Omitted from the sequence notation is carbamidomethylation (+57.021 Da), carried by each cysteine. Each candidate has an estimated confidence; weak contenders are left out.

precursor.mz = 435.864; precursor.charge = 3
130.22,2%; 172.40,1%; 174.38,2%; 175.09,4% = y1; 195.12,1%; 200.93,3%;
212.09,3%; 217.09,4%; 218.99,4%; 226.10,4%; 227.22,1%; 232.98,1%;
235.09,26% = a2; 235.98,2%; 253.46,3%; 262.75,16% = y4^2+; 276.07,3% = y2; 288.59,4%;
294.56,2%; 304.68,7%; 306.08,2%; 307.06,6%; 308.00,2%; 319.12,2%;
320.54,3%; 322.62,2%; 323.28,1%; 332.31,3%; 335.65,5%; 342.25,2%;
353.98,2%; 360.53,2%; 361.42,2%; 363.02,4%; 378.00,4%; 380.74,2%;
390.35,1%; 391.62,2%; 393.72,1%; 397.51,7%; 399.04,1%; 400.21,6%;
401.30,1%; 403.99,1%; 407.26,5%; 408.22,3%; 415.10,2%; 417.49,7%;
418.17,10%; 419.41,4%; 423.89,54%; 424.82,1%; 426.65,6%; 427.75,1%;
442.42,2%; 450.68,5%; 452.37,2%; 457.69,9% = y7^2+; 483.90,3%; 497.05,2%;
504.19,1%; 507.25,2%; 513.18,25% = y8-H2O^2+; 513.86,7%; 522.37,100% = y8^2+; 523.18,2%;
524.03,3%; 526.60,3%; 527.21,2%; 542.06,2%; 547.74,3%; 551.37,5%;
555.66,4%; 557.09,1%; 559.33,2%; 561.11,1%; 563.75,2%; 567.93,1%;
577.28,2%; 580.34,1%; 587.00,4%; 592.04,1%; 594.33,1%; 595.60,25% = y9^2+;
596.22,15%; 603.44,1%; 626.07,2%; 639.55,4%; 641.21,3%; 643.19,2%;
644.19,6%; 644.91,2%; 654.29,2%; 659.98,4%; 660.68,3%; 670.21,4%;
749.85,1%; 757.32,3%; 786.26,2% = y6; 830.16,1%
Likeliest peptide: DFEKFDTM[+15.9949]TR
Assignment confidence: 0.99
Formula: C56H84N14O20S; Theoretical neutral mass: 1304.5707 Da; Observed mass: 1304.570 Da; Stretches of unproven order: F5-D6, T7-M8

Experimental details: Biological source: Trichococcus patagoniensis. Proteins were cut into peptides with trypsin. Instrument used: LTQ Orbitrap. Fragmentation used: CID. Fragment m/z values are accurate only to about 0.5.